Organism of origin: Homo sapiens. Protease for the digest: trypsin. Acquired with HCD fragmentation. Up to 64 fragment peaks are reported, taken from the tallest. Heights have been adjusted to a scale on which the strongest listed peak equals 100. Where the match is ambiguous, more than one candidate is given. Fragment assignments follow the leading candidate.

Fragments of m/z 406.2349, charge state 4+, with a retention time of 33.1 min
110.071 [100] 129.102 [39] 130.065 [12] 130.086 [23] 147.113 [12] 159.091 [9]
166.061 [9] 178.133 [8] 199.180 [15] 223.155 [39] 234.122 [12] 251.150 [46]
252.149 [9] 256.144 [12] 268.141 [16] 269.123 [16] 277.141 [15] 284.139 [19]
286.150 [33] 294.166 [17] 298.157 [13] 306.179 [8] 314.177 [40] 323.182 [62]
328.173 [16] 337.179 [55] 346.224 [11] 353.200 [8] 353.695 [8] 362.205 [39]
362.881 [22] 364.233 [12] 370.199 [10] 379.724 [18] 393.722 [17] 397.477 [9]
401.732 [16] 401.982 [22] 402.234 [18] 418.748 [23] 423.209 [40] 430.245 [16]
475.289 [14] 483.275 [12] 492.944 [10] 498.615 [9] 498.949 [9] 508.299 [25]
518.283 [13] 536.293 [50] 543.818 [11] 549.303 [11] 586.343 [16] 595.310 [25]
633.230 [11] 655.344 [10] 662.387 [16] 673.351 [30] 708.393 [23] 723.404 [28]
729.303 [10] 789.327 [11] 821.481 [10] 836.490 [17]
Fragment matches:
H immonium 110.07
b5(2+) 337.18
b4 536.29
internal-HL 251.15
b3 423.21
y1-H2O 129.10
y5(2+) 362.21
internal-HL-CO 223.16
b2 286.15
b5 673.35
y5 723.40
a4 508.30
y6(2+) 418.75
y1-NH3 130.09
p-NH3(4+) 401.98
y8(3+) 362.88
internal-PW 284.14
p-NH3(4+) 13C 402.23
y6 836.49
internal-RH 294.17
b6(2+) 393.72
b2-NH3 269.12
y4 586.34
p-H2O(4+) 401.73
y3 430.25
b2-H2O 268.14
b5-H2O(2+) 328.17
y7(2+) 475.29
b4-H2O 518.28
y1 147.11
internal-PW-CO 256.14
internal-LHI 364.23
y8(2+) 543.82
b5-H2O 655.34
W immonium 159.09
y5-NH3(2+) 353.70
Possible identities:
#1 ERHLHILHRPWK (high)
PTMs: none
Monoisotopic mass: 1620.9113 Da
Error: -0.5 ppm
Bond coverage: 9 of 11
Protein's organism: Homo sapiens
Stretches of unproven order: E1-R2, P10-W11